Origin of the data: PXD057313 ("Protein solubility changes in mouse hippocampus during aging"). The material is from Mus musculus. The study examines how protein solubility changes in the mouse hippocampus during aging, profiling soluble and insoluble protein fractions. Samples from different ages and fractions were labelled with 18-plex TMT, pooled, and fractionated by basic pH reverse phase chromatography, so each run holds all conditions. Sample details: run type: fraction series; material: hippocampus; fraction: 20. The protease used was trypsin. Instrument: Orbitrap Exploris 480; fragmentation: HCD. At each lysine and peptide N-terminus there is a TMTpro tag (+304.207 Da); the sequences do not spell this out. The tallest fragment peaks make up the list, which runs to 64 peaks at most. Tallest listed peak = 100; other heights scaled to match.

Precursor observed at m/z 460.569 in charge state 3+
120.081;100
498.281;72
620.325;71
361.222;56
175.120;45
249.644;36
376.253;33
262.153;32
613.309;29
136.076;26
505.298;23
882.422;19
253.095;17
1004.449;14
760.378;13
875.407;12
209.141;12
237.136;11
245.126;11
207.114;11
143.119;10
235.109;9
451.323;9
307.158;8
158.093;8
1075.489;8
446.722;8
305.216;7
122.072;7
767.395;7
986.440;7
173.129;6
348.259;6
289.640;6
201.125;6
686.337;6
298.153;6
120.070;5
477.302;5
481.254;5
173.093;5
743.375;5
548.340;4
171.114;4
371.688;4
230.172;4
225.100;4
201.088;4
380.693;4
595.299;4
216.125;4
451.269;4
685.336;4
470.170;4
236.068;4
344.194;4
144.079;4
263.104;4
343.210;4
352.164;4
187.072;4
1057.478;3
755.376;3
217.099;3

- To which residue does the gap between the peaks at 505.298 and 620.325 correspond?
  The distance between the peaks is 115.027, which fits the residue mass of aspartate (D), 115.027.

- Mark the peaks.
  120.081: imm(F), 158.093: y1-NH3, 175.120: y1, 209.141: HV-CO internal, 225.100: DH-CO internal, 235.109: DF-CO internal, 237.136: HV internal, 245.126: y2-NH3, 249.644: y4^2+, 253.095: DH internal, 262.153: y2, 263.104: DF internal, 298.153: y5-H2O^2+, 305.216: whole tag, 307.158: y5^2+, 343.210: y3-H2O, 344.194: y3-NH3, 348.259: a1, 352.164: DHV internal, 361.222: y3, 371.688: y6-H2O^2+, 376.253: b1, 380.693: y6^2+, 477.302: a2, 481.254: y4-NH3, 498.281: y4, 505.298: b2, 595.299: y5-H2O, 613.309: y5, 620.325: b3, 760.378: y6, 767.395: b4, 875.407: y7, 882.422: b5, 986.440: y8-H2O, 1004.449: y8

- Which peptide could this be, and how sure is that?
  AEDFDHVSR (99%)